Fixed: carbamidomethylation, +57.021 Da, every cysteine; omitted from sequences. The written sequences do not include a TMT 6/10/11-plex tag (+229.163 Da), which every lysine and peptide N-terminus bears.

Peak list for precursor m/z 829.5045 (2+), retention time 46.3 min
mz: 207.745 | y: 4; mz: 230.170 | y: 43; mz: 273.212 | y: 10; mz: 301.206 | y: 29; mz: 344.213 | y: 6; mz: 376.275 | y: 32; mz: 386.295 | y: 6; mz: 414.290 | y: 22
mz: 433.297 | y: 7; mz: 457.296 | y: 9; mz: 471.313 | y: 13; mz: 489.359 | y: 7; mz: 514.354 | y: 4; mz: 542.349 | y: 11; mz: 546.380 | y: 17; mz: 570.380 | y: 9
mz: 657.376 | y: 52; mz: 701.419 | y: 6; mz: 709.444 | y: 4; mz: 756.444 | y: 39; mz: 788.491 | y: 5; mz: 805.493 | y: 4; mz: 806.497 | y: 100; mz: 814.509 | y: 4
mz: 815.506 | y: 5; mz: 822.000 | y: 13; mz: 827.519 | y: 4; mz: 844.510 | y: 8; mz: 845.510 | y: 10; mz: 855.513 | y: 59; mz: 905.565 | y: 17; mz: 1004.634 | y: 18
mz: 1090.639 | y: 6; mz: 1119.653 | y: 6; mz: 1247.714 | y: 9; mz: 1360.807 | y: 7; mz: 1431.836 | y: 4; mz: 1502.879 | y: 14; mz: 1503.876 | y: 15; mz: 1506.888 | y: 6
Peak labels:
y1	376.275
y2	433.297
y7	844.510
b1	344.213
b2	457.296
b3	570.380
b4	701.419
b5	814.509
y3-H2O	514.354
whole tag	230.170
Top hit: NIIMIGPTGVGK
Probability: 0.90
Elemental formula: C69[13C]8H134N16[15N]2O19S | Calculated monoisotopic mass: 1657.0002 Da | Precursor mass error: -3.5 ppm | Bonds covered: 7 of 11 | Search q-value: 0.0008 | Species: Oceanidesulfovibrio marinus

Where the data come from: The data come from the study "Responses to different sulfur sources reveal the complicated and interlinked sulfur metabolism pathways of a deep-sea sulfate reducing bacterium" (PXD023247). organism=Oceanidesulfovibrio marinus. Sample details: run type: fraction series; strain: CS1; material: cells. Digestion protease: trypsin. Fragment spectra were generated by HCD and measured on Q Exactive Plus.